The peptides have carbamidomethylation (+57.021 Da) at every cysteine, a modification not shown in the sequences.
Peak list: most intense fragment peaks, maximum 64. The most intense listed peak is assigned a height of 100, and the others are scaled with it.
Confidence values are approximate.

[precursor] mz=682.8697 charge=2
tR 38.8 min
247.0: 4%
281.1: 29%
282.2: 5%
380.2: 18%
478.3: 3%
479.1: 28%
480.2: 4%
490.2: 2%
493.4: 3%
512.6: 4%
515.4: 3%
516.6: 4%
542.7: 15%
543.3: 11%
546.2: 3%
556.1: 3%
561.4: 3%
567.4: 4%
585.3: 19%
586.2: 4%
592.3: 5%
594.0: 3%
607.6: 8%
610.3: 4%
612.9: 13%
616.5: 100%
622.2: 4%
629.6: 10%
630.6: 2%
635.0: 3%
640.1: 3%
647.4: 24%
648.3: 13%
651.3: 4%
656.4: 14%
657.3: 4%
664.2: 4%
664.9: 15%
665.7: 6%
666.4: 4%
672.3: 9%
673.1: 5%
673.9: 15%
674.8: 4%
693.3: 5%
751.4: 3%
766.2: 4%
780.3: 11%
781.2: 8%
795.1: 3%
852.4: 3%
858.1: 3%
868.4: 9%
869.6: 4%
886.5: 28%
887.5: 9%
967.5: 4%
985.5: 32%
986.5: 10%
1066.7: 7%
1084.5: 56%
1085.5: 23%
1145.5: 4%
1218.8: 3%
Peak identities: {"281.1": "y2", "380.2": "y3", "479.1": "y4", "480.2": "y4 13C", "567.4": "b5-H2O", "585.3": "b5", "586.2": "b5 13C", "592.3": "y5", "672.3": "b6", "673.9": "parent-H2O^2+", "693.3": "y6", "780.3": "y7", "868.4": "b8-H2O", "869.6": "b8-H2O 13C", "886.5": "b8", "887.5": "b8 13C", "967.5": "b9-H2O", "985.5": "b9", "986.5": "b9 13C", "1084.5": "b10", "1085.5": "b10 13C"}
Plausible peptides:
1. QLETLSTIVVFD (very high)
Modifications: none
Elemental formula: C62H101N13O21
Precursor error: +1.0 ppm
Backbone bonds with an ion: 6 of 11
Residues the ladder does not order: Q1-L5, F11-D12

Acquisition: The sample was taken from Eubacterium limosum. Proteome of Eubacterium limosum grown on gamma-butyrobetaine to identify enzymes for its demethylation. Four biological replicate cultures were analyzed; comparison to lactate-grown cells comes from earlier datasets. Sample details: strain: ATCC 8486; genome: CP019962.1; material: cells; treatment: gamma-butyrobetaine as growth substrate; dose: 50 mM; medium: defined anaerobic low salt medium. Enzyme: trypsin. Source instrument: Orbitrap Fusion. Low-resolution MS/MS; allow 0.5 m/z on fragment masses.